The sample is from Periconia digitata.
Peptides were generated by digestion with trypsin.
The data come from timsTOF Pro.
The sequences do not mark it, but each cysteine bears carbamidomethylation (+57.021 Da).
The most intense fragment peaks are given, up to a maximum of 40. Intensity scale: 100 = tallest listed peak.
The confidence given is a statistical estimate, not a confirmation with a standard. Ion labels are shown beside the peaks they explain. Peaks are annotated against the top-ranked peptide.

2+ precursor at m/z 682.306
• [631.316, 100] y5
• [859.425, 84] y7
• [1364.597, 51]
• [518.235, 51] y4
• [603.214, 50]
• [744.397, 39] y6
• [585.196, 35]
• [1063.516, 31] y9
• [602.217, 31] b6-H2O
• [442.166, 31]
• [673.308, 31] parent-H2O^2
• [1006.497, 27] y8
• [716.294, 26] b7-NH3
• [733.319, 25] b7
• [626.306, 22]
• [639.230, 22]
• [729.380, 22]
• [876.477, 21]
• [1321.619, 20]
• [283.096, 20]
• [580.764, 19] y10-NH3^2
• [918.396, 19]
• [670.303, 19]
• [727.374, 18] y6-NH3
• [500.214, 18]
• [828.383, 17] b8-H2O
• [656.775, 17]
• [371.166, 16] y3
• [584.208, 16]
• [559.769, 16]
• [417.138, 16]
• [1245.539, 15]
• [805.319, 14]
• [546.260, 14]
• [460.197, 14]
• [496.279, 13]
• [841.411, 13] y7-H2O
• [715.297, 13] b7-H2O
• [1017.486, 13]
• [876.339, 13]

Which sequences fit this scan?
EGNGFDLLFHTN (confidence 99%)

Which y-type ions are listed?
y3, y4, y5, y6, y7, y8 and y9.

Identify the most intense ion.
m/z 631.316 is y5: the last 5 residues (LFHTN), charge 1+.

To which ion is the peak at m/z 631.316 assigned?
The peak at m/z 631.316 belongs to y5, i.e. the last 5 residues (LFHTN), charge 1+.

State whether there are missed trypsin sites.
It has none.